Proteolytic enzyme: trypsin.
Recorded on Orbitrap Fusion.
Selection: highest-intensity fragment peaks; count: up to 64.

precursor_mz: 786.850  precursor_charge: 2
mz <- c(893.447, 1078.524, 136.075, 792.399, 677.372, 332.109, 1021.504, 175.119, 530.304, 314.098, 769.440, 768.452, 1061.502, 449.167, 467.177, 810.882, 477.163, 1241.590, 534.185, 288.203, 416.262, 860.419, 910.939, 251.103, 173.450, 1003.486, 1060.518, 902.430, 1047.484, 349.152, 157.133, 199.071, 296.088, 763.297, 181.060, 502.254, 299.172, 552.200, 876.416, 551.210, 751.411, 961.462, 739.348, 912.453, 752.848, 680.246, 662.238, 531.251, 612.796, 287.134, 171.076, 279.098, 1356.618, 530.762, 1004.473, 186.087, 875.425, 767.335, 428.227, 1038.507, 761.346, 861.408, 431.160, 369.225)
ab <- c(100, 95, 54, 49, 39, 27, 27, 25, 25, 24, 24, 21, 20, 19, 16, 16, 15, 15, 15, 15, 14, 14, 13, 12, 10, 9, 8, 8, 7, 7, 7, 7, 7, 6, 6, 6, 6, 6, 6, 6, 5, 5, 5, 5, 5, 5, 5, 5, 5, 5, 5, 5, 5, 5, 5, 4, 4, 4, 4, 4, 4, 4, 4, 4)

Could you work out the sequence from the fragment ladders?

Precursor m/z 786.850, charge 2+, neutral mass 1571.685 Da.

y-ion ladder, read starting at the C-terminus, from H2O plus a proton (19.018):
y1 175.119: +156.101 = R
y2 288.203: +113.084 = L/I
y3 416.262: +128.059 = Q
y4 530.304: +114.042 = N
y5 677.372: +147.068 = F
y6 792.399: +115.027 = D
y7 893.447: +101.048 = T
y8 1021.504: +128.057 = Q
y9 1078.524: +57.020 = G
y10 1241.590: +163.066 = Y
y11 1356.618: +115.028 = D
From: last y ion; to: whole peptide (MH+); difference: 216.07 = a gap that could be C + L/I, or D + T, or E + S

b series | from N-terminus | start H+ (1.007):
b(n) 332.109: +331.102 = a gap, left open
b(n) 680.246: +348.137 = a gap, left open

The steps fix (216.07 Da)DYGQTDFNQLR, where a mass stands for residues that they leave open. L = Leu or Ile.

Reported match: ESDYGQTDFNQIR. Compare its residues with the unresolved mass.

216.07: ES, 216.075 by calculation
The peptide's calculated mass is 1571.685 Da.

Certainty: almost certain
What each peak is:
| m/z | ion |
|---|---|
| 136.075 | imm Y |
| 175.119 | y1 |
| 186.087 | int. GQ |
| 199.071 | b2-H2O |
| 251.103 | int. DY-CO |
| 279.098 | int. DY |
| 287.134 | int. GQT |
| 288.203 | y2 |
| 314.098 | b3-H2O |
| 332.109 | b3 |
| 349.152 | int. YGQ |
| 416.262 | y3 |
| 477.163 | b4-H2O |
| 502.254 | y8-H2O(2+) |
| 530.304 | y4 |
| 530.762 | y9-H2O(2+) |
| 531.251 | y9-NH3(2+) |
| 534.185 | b5-H2O |
| 662.238 | b6-H2O |
| 677.372 | y5 |
| 680.246 | b6 |
| 792.399 | y6 |
| 876.416 | y7-NH3 |
| 893.447 | y7 |
| 1003.486 | y8-H2O |
| 1004.473 | y8-NH3 |
| 1021.504 | y8 |
| 1060.518 | y9-H2O |
| 1061.502 | y9-NH3 |
| 1078.524 | y9 |
| 1241.590 | y10 |
| 1356.618 | y11 |